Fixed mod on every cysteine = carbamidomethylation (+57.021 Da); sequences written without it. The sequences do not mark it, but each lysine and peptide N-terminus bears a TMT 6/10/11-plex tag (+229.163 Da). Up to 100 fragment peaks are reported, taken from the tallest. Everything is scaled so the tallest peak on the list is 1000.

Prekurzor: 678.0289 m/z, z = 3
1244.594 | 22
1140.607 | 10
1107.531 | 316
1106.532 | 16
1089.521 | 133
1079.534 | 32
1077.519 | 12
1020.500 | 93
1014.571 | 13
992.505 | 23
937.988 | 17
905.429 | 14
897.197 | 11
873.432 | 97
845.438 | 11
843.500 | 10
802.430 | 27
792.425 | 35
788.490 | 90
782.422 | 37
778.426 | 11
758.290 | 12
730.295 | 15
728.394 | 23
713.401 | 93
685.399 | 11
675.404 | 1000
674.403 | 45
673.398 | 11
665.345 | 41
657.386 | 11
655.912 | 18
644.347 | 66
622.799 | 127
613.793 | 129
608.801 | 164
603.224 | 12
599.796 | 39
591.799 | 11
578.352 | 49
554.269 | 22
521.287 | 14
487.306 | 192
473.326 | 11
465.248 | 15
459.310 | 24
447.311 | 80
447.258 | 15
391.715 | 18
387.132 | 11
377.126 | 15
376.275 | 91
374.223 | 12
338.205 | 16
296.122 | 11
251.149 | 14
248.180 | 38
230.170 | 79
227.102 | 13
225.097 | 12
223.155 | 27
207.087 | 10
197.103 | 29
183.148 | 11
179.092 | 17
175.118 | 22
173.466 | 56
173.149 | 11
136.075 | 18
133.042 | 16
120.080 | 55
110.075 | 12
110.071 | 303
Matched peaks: 110.071: immonium H | 120.080: immonium F | 133.042: immonium C(cam) | 197.103: internal SH-28 | 207.087: internal SH-18 | 223.155: internal HI-28 | 225.097: internal SH | 227.102: internal PE | 230.170: tag ion | 251.149: internal HI | 338.205: y4^2+ | 374.223: b2 | 376.275: y1 | 387.132: internal PEC | 447.311: y2 | 459.310: a3 | 487.306: b3 | 578.352: y3 | 613.793: b9-18^2+ | 622.799: b9^2+ | 675.404: y4 | 713.401: b5 | 758.290: internal PECFSH | 788.490: y5 | 845.438: a6 | 873.432: b6 | 992.505: a7 | 1020.500: b7 | 1079.534: a8 | 1089.521: b8-18 | 1107.531: b8 | 1244.594: b9
Proposed sequence: SGIPECFSHIPMAK (secure)
Molecular formula: C85[13C]8H148N20[15N]2O24S2; Calculated monoisotopic mass: 2031.0687 Da; Mass error: -1.9 ppm; Share of listed intensity explained: 77%; Source protein: Translation initiation factor eIF2B subunit delta (CTHT_0028980, G0S811); Protein positions: 131-144; Observed mass: 2031.065 Da; Residues the ladder does not order: S1-G2, P4-E5

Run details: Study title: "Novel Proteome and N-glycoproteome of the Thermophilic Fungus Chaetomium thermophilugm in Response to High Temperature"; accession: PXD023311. Biological source: Thermochaetoides thermophila. Recorded for this sample: strain: CGMCC 3.17990; material: mycelium; medium: CCM medium; time: 3 days growth; temperature: 30, 50 and 55 °C mixed in one TMT set; fraction: 14. Cleaved with trypsin. Mass spectrometer: Q Exactive Plus. Fragmentation method: HCD.